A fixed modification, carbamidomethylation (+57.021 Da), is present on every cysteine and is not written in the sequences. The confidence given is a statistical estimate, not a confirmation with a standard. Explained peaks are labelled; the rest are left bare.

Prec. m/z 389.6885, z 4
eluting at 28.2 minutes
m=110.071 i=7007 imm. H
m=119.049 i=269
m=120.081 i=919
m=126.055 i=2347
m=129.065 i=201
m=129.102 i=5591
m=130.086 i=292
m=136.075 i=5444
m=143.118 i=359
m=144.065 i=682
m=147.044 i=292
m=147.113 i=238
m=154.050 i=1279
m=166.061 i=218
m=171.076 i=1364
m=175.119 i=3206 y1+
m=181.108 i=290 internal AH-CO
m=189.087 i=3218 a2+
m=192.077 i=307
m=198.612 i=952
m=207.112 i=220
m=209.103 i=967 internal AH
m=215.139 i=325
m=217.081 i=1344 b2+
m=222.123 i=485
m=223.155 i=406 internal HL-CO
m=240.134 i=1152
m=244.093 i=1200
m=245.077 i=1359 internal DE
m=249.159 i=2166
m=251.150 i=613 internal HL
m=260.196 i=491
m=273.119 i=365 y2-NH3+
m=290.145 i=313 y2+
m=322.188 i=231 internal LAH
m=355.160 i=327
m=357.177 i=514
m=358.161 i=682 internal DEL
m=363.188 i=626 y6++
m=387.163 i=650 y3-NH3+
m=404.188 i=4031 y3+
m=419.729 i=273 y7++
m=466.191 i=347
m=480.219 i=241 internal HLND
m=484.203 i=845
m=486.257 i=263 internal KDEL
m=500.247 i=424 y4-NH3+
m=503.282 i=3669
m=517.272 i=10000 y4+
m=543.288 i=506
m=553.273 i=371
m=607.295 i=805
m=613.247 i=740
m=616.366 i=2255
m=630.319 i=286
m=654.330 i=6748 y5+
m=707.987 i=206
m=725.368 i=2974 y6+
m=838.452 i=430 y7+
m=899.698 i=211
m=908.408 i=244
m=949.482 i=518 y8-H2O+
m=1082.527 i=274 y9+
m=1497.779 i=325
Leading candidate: SEEKDELAHLNDR 99%
Molecular formula: C63H102N20O26 | Calculated mass: 1554.7274 Da | Error: -1.6 ppm | Share of listed intensity explained: 55% | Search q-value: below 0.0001 | Protein match: LTD domain-containing protein (A0A5K4FFR4) | Protein positions: 59-71 | Taxon: Schistosoma mansoni | Neutral mass: 1554.725 Da

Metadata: Origin (species): Schistosoma mansoni. Experimental condition: material: esophageal fragment of adult worm; time: adult, 45 days after mouse infection. The enzyme used for digestion was trypsin. These spectra were measured on Q Exactive HF.